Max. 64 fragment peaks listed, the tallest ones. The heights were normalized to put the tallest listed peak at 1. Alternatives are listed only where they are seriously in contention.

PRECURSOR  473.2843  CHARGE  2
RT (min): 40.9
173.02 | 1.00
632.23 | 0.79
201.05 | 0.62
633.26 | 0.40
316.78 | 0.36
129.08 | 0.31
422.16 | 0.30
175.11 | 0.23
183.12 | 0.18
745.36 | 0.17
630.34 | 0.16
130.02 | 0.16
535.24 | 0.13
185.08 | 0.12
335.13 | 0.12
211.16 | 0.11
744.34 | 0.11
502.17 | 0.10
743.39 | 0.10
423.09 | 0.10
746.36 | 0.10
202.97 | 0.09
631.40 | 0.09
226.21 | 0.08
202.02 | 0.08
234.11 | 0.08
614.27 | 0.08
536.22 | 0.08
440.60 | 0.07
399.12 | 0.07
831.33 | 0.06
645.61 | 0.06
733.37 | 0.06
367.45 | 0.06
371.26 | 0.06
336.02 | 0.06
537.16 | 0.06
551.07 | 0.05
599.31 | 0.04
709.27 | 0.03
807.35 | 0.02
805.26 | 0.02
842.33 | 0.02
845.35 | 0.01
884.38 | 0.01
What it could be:
1. SLLPISTSK: 99%
PTMs: none
Chemical formula: C42H76N10O14
Monoisotopic mass: 944.5542 Da
Precursor error: -0.2 ppm
Share of listed intensity explained: 67%
Bond coverage: 6 of 8
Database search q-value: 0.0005
Interpreted peaks: y2 (234.11), y3 (335.13), y4 (422.16), y5 (535.24), y6 (632.23), y6(2+) (316.78), y7 (745.36), b2 (201.05), y1-H2O (129.08), y6-H2O (614.27), b2-H2O (183.12), a2 (173.02), y4+i (423.09), y6+i (633.26), y7+i (746.36)

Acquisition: The sample is from Xenopus laevis. The sample: material: egg extract; extract: biotinylated H3.3 N-terminal tail peptide pull-down, streptavidin beads. Cleaved with trypsin. The measurements used Orbitrap Fusion as the mass spectrometer and HCD for fragmentation. Fragment tolerance: 0.5 m/z.